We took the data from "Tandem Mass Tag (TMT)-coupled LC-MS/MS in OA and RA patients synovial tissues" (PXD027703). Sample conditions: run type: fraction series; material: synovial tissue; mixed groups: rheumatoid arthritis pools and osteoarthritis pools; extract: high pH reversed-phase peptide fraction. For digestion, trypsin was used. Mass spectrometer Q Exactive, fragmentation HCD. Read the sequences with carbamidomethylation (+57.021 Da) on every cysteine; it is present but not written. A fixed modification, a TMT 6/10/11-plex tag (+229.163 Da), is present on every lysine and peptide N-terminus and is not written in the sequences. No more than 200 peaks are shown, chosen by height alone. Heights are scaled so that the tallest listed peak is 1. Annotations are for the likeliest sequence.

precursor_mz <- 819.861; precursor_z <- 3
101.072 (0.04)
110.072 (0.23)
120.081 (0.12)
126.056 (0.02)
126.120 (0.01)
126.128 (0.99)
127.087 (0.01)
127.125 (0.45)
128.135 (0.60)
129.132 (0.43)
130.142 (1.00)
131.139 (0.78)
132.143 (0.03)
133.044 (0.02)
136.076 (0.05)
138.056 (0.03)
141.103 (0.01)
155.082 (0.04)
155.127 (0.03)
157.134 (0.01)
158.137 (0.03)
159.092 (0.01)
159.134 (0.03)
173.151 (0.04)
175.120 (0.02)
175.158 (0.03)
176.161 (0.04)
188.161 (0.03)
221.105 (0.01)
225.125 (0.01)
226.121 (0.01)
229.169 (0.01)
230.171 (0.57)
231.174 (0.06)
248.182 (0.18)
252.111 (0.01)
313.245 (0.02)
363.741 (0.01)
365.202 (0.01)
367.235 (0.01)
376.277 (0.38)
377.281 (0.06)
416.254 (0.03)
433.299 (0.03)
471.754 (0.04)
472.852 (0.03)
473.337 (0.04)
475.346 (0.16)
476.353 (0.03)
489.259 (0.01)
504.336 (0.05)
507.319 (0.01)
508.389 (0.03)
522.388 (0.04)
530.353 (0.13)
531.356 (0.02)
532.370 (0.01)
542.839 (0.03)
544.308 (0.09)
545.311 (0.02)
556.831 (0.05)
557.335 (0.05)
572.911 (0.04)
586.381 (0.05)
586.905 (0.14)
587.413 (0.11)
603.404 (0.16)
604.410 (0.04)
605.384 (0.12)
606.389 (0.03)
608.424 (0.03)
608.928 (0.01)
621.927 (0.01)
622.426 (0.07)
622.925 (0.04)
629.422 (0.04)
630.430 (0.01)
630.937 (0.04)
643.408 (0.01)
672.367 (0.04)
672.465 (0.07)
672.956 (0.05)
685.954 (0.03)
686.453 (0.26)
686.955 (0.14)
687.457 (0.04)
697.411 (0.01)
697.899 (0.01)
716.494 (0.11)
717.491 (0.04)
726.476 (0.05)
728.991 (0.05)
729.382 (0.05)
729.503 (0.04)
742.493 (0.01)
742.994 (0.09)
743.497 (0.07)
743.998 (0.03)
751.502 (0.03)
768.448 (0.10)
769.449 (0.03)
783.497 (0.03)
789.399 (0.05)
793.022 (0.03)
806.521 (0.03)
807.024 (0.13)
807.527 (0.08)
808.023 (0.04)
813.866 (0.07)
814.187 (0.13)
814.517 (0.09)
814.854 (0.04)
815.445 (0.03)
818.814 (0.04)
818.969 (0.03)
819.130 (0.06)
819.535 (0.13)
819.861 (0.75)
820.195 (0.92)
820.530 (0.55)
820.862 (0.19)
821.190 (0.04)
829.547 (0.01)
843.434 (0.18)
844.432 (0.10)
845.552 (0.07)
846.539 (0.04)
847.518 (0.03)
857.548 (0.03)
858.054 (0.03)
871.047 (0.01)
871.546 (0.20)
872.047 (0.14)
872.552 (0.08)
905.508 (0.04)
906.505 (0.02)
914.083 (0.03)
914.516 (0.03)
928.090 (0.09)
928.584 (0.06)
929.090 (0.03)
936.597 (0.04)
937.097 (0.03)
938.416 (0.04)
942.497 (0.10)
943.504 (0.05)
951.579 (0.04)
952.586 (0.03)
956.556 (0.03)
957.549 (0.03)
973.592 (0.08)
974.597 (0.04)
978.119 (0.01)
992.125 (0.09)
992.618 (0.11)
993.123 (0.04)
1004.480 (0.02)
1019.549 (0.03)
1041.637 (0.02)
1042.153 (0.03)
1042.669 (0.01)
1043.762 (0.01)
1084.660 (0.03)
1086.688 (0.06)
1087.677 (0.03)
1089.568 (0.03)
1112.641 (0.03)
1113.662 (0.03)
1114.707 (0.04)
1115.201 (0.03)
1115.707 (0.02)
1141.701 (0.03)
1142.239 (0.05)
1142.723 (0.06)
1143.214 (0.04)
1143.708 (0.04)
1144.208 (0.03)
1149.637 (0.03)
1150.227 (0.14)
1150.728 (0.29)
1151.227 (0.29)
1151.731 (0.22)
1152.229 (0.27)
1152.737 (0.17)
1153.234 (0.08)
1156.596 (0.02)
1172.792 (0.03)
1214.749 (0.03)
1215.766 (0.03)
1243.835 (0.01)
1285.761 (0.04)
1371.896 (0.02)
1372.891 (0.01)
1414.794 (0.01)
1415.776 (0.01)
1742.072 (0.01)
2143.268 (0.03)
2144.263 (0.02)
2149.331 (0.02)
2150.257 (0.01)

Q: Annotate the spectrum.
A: y1 (376.277) | y2 (475.346) | y3 (603.404) | y4 (716.494) | y6 (973.592) | y7 (1086.688) | y8 (1214.749) | y9 (1285.761) | y10 (1414.794) | b2++ (472.852) | b3 (1043.762) | b3++ (522.388) | b4 (1172.792) | b4++ (586.905) | b5 (1243.835) | b5++ (622.426) | b6 (1371.896) | b6++ (686.453) | b7++ (742.994) | b8++ (807.024) | b9 (1742.072) | b9++ (871.546) | b10++ (928.090) | b11++ (992.125) | b12++ (1041.637) | y3-NH3 (586.381) | y6-NH3 (956.556) | parent-H2O+++ (813.866) | parent-NH3+++ (814.187) | parent+++ (819.861) | immonium Q (101.072) | cleaved tag (230.171) | reporter (126.120) | reporter (126.128) | reporter (127.125) | reporter (128.135) | reporter (129.132) | reporter (130.142) | reporter (131.139) | reporter isotope (132.143) | cleaved tag isotope (231.174) | y1 isotope (377.281) | y2 isotope (476.353) | y3 isotope (604.410) | b5++ isotope (622.925) | b6++ isotope (686.955) | b6++ 2nd isotope (687.457) | y4 isotope (717.491) | b7++ isotope (743.497) | b7++ 2nd isotope (743.998) | b8++ isotope (807.527) | b8++ 2nd isotope (808.023) | parent-NH3+++ isotope (814.517) | parent-NH3+++ 2nd isotope (814.854) | parent+++ isotope (820.195) | parent+++ 2nd isotope (820.530) | parent+++ 3rd isotope (820.862) | b9++ isotope (872.047) | b9++ 2nd isotope (872.552) | b10++ isotope (928.584) | b10++ 2nd isotope (929.090) | y6 isotope (974.597) | b11++ isotope (992.618) | b11++ 2nd isotope (993.123) | b6 isotope (1372.891)

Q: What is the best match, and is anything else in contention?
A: {"KKVEAQLQELQVK": 0.99}

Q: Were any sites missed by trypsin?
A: Missed cleavage count: 2; located after K1 and K2.

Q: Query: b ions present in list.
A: b2, b3, b4, b5, b6, b7, b8, b9, b10, b11 and b12.

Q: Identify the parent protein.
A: Myosin-9 (MYH9, P35579), residues 1248 to 1260.